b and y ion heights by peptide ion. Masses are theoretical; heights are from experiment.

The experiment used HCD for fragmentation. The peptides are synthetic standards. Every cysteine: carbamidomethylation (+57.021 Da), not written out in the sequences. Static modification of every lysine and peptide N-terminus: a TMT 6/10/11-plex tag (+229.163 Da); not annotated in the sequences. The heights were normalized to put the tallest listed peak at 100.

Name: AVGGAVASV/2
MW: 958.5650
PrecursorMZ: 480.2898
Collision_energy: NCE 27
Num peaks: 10
118.086 14 y1
205.118 69 y2
276.155 11 y3
301.207 2 b1
400.276 3 b2
514.319 7 b4
585.356 99 b5
684.424 100 b6
755.461 65 b7
842.493 7 b8

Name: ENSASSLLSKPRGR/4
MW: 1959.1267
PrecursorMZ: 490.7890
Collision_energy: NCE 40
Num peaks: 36
175.119 22 y1
232.140 11 y2
243.151 9 y4^2+
281.522 1 y5^3+
310.533 2 y6^3+
348.228 6 y7^3+
359.213 33 b1
385.922 8 y8^3+
388.242 1 y3
414.933 11 y9^3+
421.780 5 y5^2+
443.944 13 y10^3+
465.296 22 y6^2+
467.623 4 y11^3+
473.256 77 b2
485.294 11 y4
496.633 3 y12^3+
521.838 32 y7^2+
534.648 3 y13^3+
560.288 100 b3
577.005 1 b12^3+
578.380 17 y8^2+
596.012 8 b13^3+
621.896 23 y9^2+
631.325 36 b4
665.412 36 y10^2+
700.930 9 y11^2+
718.357 21 b5
738.427 2 b10^2+
744.446 7 y12^2+
801.468 8 y13^2+
805.389 23 b6
842.552 1 y5
918.473 6 b7
929.584 3 y6
1031.557 1 b8

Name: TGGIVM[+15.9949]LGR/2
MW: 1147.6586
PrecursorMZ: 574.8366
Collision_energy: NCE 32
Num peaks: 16
175.119 57 y1
232.140 9 y2
331.218 41 b1
345.224 13 y3
388.239 10 b2
445.261 13 b3
492.260 5 y4
558.345 70 b4
591.328 5 y5
657.413 100 b5
704.412 2 y6
761.434 7 y7
804.449 47 b6
818.455 30 y8
917.533 16 b7
974.554 20 b8

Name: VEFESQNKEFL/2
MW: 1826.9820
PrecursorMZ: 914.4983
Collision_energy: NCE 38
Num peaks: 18
279.170 2 y2
329.239 77 b1
458.281 100 b2
605.350 35 b3
710.895 26 b8^2+
734.392 54 b4
765.471 21 y4
775.417 72 b9^2+
821.424 20 b5
848.951 23 b10^2+
879.514 26 y5
949.483 16 b6
1007.572 8 y6
1063.526 19 b7
1094.604 34 y7
1223.647 10 y8
1370.715 14 y9
1499.758 11 y10

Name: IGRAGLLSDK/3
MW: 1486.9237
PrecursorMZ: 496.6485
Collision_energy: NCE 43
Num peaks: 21
278.692 18 b3^2+
314.211 3 b4^2+
342.721 9 b5^2+
343.254 24 b1
376.276 100 y1
399.263 13 b6^2+
400.276 12 b2
455.805 8 b7^2+
491.303 32 y2
499.321 5 b8^2+
556.377 3 b3
556.835 41 b9^2+
573.346 9 y9^2+
578.335 87 y3
684.435 4 b5
691.419 28 y4
797.519 5 b6
804.503 4 y5
861.524 6 y6
932.561 6 y7
1112.662 4 b9

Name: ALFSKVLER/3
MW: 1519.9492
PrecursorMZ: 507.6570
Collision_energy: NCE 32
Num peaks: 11
175.119 47 y1
301.207 8 b1
414.291 8 b2
480.806 3 y6^2+
503.328 53 b5^2+
552.863 50 b6^2+
554.340 11 y7^2+
561.360 6 b3
609.405 42 b7^2+
610.882 19 y8^2+
673.926 100 b8^2+

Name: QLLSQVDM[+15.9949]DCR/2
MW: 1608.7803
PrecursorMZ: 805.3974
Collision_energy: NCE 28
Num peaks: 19
175.119 6 y1
335.150 100 y2
358.229 29 b1
450.177 2 y3
471.313 23 b2
584.397 24 b3
597.212 20 y4
671.429 8 b4
712.239 3 y5
799.488 11 b5
811.307 2 y6
898.556 8 b6
939.366 2 y7
1013.583 23 b7
1026.398 7 y8
1139.482 4 y9
1160.618 1 b8
1252.566 4 y10
1275.645 12 b9